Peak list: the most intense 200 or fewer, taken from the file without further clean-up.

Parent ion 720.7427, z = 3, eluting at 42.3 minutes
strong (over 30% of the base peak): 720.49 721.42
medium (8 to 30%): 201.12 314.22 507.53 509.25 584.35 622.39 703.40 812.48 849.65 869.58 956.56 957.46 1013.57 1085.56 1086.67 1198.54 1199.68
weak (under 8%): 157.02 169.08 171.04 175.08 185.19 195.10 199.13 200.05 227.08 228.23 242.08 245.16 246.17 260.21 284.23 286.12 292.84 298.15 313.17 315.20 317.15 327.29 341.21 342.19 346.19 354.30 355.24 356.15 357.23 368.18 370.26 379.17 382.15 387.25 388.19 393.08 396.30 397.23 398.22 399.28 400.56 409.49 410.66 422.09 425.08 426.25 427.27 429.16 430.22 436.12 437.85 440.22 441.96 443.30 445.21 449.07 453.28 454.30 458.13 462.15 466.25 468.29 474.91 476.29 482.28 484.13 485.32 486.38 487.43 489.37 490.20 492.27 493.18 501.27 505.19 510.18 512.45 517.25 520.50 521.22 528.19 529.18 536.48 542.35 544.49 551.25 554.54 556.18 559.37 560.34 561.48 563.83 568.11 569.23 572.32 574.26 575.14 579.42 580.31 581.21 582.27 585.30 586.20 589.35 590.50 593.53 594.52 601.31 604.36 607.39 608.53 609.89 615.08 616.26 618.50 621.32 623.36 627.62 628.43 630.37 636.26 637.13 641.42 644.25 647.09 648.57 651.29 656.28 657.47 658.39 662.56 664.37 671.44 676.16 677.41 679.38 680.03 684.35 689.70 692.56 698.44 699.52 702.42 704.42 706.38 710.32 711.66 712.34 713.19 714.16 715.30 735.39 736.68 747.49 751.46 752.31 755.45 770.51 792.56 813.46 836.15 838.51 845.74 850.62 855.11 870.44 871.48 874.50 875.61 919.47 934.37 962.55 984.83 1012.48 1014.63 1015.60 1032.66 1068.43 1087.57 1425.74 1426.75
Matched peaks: 1085.56 y12, 956.56 y11, 869.58 y10, 584.35 y6, 1086.67 y12+i, 703.40 b15^2, 957.46 y11+i, 812.48 y9, 1198.54 y13, 849.65 b9, 622.39 b7, 341.21 b4, 585.30 y6+i, 454.30 b5, 962.55 b10, 388.19 y4, 698.44 y7, 284.23 b3, 604.36 b7-H2O, 870.44 y10+i, 755.45 y8, 735.39 b8, 850.62 b9+i, 317.15 y3, 175.08 y1, 813.46 y9+i, 1425.74 y15, 246.17 y2, 370.26 y4-H2O
Top candidate: AVLGLPAINLIESGGGNPVAAAR 0.99
Calculated mass: 2159.2063 Da
Share of listed intensity explained: 22%
Bonds covered: 18 of 22
Measured neutral mass: 2159.206 Da
Residues the ladder does not order: A1-L3, P6-A7, P18-V19

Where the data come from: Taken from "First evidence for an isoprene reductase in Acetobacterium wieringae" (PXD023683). Conditions of this sample: organism: enrichment culture (Acetobacterium wieringae and Comamonas sp.); material: cells; medium: H2/bicarbonate minimal medium; treatment: isoprene; time: 10 days. Cleavage enzyme: trypsin. MS2 spectra: HCD, acquired on Orbitrap Fusion Lumos. Fragment masses are of low resolution, good to about 0.5 m/z.